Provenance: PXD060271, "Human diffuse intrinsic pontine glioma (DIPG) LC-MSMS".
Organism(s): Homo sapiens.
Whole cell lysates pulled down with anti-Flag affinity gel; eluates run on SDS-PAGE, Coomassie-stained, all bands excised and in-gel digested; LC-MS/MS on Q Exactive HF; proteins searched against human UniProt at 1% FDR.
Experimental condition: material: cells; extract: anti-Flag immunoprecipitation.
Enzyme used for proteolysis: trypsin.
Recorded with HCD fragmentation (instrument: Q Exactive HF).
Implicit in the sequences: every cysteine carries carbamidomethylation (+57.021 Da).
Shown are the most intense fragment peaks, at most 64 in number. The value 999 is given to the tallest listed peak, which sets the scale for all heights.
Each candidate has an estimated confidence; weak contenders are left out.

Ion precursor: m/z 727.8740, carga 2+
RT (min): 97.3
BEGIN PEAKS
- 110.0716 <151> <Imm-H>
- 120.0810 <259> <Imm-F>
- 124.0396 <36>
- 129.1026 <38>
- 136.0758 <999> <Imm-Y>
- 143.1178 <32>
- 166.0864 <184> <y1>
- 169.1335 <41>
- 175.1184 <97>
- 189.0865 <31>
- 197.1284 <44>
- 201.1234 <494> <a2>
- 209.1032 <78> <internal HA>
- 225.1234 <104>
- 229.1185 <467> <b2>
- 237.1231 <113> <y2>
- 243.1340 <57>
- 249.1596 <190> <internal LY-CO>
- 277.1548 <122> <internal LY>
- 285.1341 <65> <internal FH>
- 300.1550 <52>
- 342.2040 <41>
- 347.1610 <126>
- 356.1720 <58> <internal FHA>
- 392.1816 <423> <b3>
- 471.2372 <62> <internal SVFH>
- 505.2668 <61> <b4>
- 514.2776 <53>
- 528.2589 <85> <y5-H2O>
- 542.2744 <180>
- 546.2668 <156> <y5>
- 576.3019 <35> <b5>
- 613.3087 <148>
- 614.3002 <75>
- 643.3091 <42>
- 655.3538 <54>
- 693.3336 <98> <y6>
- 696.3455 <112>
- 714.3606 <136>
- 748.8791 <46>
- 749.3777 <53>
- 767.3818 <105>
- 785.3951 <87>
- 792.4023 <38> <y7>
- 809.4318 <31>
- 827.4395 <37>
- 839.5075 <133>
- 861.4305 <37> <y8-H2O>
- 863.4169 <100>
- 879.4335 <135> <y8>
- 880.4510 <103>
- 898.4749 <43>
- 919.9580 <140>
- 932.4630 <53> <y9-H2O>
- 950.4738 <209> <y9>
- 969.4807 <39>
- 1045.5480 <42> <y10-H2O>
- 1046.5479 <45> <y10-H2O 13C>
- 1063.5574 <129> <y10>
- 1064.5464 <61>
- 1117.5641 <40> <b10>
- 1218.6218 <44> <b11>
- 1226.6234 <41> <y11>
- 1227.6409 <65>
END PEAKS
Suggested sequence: DLYLASVFHATAF - confident, 99%
Chemical formula: C70H99N15O19
Theoretical neutral mass: 1453.7242 Da
Measured neutral mass: 1453.733 Da